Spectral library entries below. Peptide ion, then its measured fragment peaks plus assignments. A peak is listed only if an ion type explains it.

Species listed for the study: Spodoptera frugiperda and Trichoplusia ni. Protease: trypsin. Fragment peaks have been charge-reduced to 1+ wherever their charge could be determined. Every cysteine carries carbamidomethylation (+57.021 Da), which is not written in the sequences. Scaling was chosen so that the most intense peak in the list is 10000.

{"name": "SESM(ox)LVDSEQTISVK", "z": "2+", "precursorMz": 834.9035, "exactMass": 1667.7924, "peakList": [
  {"moz": 129.102, "h": 4767, "assignment": "y1-H2O"},
  {"moz": 130.086, "h": 2905, "assignment": "y1-NH3"},
  {"moz": 147.113, "h": 6445, "assignment": "y1"},
  {"moz": 189.087, "h": 2118, "assignment": "a2"},
  {"moz": 217.082, "h": 3274, "assignment": "b2"},
  {"moz": 246.181, "h": 1239, "assignment": "y2"},
  {"moz": 286.104, "h": 2539, "assignment": "b3-H2O"},
  {"moz": 304.114, "h": 2262, "assignment": "b3"},
  {"moz": 333.213, "h": 6726, "assignment": "y3"},
  {"moz": 348.159, "h": 4467, "assignment": "SM(ox)L internal"},
  {"moz": 433.139, "h": 3286, "assignment": "b4-H2O"},
  {"moz": 446.297, "h": 1828, "assignment": "y4"},
  {"moz": 451.148, "h": 1644, "assignment": "b4"},
  {"moz": 500.236, "h": 1233, "assignment": "b5-CH4SO"},
  {"moz": 536.241, "h": 1585, "assignment": "a5"},
  {"moz": 547.345, "h": 2243, "assignment": "y5"},
  {"moz": 564.234, "h": 1237, "assignment": "b5"},
  {"moz": 891.478, "h": 3458, "assignment": "y8"},
  {"moz": 1006.507, "h": 10000, "assignment": "y9"},
  {"moz": 1105.575, "h": 7352, "assignment": "y10"},
  {"moz": 1218.660, "h": 3390, "assignment": "y11"}
]}
Posterior probability: 0.99